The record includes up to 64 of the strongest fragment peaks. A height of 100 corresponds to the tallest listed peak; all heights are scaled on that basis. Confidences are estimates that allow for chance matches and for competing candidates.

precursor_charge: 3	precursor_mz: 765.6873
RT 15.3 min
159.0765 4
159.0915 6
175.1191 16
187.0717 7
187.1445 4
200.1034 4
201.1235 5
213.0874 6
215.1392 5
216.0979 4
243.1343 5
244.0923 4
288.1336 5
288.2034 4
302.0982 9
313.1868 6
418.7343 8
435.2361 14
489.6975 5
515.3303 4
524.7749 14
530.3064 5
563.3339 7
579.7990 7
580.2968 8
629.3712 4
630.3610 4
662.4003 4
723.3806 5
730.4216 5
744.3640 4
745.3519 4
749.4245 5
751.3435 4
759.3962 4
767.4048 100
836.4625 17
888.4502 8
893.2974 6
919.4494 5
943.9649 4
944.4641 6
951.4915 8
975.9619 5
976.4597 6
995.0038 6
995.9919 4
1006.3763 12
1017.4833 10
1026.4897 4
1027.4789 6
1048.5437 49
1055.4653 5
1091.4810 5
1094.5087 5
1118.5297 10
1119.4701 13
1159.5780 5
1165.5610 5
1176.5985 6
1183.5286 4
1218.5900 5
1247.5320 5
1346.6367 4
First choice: GGETSEM[Oxidation]YLIQPDSSVKPYR plus a sodium ion in place of a proton (+21.982 Da), site not determined
Confidence: 90%
Protein match: Fibrinogen beta chain (FGB, P02675)
Protein positions: 248-267
Precursor neutral mass: 2294.040 Da
Annotation:
159.0765 4 [internal GE-CO]
159.0915 6 [unknown]
175.1191 16 [y_1]
187.0717 7 [internal GE]
187.1445 4 [unknown]
200.1034 4 [unknown]
201.1235 5 [unknown]
213.0874 6 [internal PD]
215.1392 5 [unknown]
216.0979 4 [a_3]
243.1343 5 [unknown]
244.0923 4 [b_3]
288.1336 5 [unknown]
288.2034 4 [unknown]
302.0982 9 [unknown]
313.1868 6 [unknown]
418.7343 8 [y_7++]
435.2361 14 [y_3]
489.6975 5 [unknown]
515.3303 4 [unknown]
524.7749 14 [y_9++]
530.3064 5 [unknown]
563.3339 7 [y_4]
579.7990 7 [y_10-H2O++]
580.2968 8 [y_10-NH3++]
629.3712 4 [unknown]
630.3610 4 [unknown]
662.4003 4 [y_5]
723.3806 5 [unknown]
730.4216 5 [unknown]
744.3640 4 [unknown]
745.3519 4 [unknown]
749.4245 5 [y_6]
751.3435 4 [unknown]
759.3962 4 [unknown]
767.4048 100 [unknown]
836.4625 17 [y_7]
888.4502 8 [unknown]
893.2974 6 [b_8]
919.4494 5 [unknown]
943.9649 4 [y_16-CH4SO++]
944.4641 6 [y_16-CH4SO++ isotope]
951.4915 8 [y_8]
975.9619 5 [y_16++]
976.4597 6 [y_16++ isotope]
995.0038 6 [unknown]
995.9919 4 [unknown]
1006.3763 12 [b_9]
1017.4833 10 [y_17-H2O++]
1026.4897 4 [y_17++]
1027.4789 6 [unknown]
1048.5437 49 [y_9]
1055.4653 5 [b_10-CH4SO]
1091.4810 5 [unknown]
1094.5087 5 [unknown]
1118.5297 10 [unknown]
1119.4701 13 [b_10]
1159.5780 5 [y_10-NH3]
1165.5610 5 [unknown]
1176.5985 6 [y_10]
1183.5286 4 [b_11-CH4SO]
1218.5900 5 [unknown]
1247.5320 5 [b_11]
1346.6367 4 [unknown]

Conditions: Sample source (organism): Homo sapiens. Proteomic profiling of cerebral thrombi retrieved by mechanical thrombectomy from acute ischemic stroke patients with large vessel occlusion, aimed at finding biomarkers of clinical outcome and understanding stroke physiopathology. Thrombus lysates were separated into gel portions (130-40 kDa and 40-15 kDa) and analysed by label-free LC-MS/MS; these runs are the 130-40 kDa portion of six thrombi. Sample details: material: cerebral thrombus; clinical group: acute ischemic stroke with large vessel occlusion; treatment: mechanical thrombectomy; extract: gel portion 130-40 kDa, in-gel tryptic digest. Proteins were proteolysed with trypsin. Fragmentation was carried out by HCD, with Q Exactive as the instrument.